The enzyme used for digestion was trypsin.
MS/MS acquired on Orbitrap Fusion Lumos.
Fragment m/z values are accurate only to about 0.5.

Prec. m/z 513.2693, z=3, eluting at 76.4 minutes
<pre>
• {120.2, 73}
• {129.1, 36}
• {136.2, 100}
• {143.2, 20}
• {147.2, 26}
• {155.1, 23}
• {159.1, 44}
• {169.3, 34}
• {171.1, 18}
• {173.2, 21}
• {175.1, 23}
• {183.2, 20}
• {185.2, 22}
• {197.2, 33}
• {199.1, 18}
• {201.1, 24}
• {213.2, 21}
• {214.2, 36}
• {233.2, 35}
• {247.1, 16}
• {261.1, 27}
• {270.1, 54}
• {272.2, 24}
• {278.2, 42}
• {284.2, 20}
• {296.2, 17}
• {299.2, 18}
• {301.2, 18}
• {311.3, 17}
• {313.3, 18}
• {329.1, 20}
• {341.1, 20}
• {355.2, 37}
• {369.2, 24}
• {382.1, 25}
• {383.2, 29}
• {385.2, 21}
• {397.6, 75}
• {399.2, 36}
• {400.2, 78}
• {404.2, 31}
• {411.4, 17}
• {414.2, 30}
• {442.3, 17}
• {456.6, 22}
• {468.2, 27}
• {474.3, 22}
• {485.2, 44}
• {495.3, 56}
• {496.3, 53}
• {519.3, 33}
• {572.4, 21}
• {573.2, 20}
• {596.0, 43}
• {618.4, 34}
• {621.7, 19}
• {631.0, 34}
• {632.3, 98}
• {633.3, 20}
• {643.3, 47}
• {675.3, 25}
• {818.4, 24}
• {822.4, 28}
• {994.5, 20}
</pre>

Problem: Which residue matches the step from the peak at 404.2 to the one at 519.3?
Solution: Gap 115.1: aspartate (D), residue mass 115.0.

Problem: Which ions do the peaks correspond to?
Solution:
y1 147.2
y4 404.2
y5 519.3
y6 632.3
y8 818.4
y12++ 631.0
b2 278.2
b4 474.3
y1-H2O 129.1
y3-H2O 329.1
b2-NH3 261.1
Y immonium 136.2
y6 M+1 633.3

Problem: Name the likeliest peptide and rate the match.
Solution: YNPVVM[+15.9949]SVLDGTVK, high, 99%

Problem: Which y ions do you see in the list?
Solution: y1, y4, y5, y6, y8 and y12.

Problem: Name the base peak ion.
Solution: That's Y immonium at m/z 136.2, in other words the immonium ion of tyrosine.